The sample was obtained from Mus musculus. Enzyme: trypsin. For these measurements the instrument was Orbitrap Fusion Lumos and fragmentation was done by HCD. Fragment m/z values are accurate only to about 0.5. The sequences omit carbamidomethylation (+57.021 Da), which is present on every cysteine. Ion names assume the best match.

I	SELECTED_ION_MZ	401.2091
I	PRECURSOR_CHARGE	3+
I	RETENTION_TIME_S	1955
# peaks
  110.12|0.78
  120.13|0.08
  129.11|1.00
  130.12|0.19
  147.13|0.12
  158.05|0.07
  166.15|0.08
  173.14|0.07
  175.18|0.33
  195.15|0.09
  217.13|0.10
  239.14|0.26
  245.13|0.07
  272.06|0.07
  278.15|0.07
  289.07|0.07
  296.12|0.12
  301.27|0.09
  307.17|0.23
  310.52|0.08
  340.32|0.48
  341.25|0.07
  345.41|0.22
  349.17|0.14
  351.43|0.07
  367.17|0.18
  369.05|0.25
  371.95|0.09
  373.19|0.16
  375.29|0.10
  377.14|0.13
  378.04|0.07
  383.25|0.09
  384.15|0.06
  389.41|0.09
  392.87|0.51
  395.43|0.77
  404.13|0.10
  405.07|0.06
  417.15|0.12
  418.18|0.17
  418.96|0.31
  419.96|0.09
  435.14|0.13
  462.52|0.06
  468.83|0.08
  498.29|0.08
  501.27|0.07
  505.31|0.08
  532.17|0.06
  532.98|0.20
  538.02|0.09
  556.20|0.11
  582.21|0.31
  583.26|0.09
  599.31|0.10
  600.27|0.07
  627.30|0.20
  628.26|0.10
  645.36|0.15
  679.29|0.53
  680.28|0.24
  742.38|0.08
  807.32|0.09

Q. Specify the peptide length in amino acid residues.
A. 10 amino acid residues.

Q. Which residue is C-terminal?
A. K = lysine.

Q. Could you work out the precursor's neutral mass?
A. 1200.605 Da, found by subtracting 1.00728 from the m/z and multiplying the difference by 3.

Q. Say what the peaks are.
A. 129.11 y1-H2O+, 110.12 immonium H, 395.43 parent-H2O+++, 679.29 y5+, 340.32 y5++, 175.18 b5+++, 582.21 y4+, 239.14 b2+, 680.28 y5+ isotope, 307.17 y2+, 532.98 y9++, 367.17 a4+, 418.18 y3-NH3+, 435.14 y3+, 377.14 b4-H2O+, 296.12 b3+, 417.15 y3-H2O+, 147.13 y1+, 375.29 b7-H2O++, 404.13 y6++, 807.32 y6+, 583.26 y4+ isotope, 505.31 b5-H2O+, 289.07 y2-H2O+, 278.15 b3-H2O+

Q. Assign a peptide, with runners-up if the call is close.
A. HTGVKPFQCK
Certainty: confident

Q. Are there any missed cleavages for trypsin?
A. Missed cleavages: none.

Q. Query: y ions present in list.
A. y1, y2, y3, y4, y5, y6 and y9.

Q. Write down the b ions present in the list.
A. b2, b3 and b5.